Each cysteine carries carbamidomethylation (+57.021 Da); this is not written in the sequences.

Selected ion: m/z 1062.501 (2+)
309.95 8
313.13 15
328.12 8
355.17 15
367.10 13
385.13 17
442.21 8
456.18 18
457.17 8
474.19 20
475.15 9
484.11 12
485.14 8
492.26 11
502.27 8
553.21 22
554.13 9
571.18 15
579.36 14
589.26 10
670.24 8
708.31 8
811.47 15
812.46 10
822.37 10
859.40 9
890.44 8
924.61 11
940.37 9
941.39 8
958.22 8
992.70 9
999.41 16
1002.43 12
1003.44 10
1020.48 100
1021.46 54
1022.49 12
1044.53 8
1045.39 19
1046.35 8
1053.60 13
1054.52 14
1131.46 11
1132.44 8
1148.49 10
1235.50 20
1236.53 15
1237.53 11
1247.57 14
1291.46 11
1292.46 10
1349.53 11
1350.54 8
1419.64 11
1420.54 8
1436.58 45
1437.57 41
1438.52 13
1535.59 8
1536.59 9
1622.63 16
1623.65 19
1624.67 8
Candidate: EESGVSVSNSQPTNESHSIK[+8.0142], 0.99
Share of listed intensity explained: 60% | Bond coverage: 13 of 19 | Source protein: Equilibrative nucleoside transporter 1 (SLC29A1, Q99808) | Location: 264-283 | Protein's organism: Homo sapiens
Fragment matches: 328.12 b3-H2O, 355.17 y3, 385.13 b4-H2O, 474.19 a5 or y4-H2O, 484.11 b5-H2O, 492.26 y4, 502.27 b5, 571.18 b6-H2O, 579.36 y5, 589.26 b6, 670.24 b7-H2O, 708.31 y6, 822.37 y7, 890.44 y17++, 1002.43 y9-H2O, 1020.48 y9, 1021.46 y9 isotope, 1053.60 p-H2O++, 1131.46 y10-NH3, 1132.44 y10-NH3 isotope, 1148.49 y10, 1235.50 y11, 1236.53 y11 isotope, 1349.53 y12, 1350.54 y12 isotope, 1436.58 y13, 1437.57 y13 isotope, 1535.59 y14, 1536.59 y14 isotope, 1622.63 y15, 1623.65 y15 isotope

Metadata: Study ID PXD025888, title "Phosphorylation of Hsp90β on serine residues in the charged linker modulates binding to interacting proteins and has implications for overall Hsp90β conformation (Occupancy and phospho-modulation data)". Source species: Homo sapiens. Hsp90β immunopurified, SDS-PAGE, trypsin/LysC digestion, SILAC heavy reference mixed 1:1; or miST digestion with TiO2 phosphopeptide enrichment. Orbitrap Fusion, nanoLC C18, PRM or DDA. The instrument in this experiment was Orbitrap Fusion. Fragment m/z values are accurate only to about 0.5.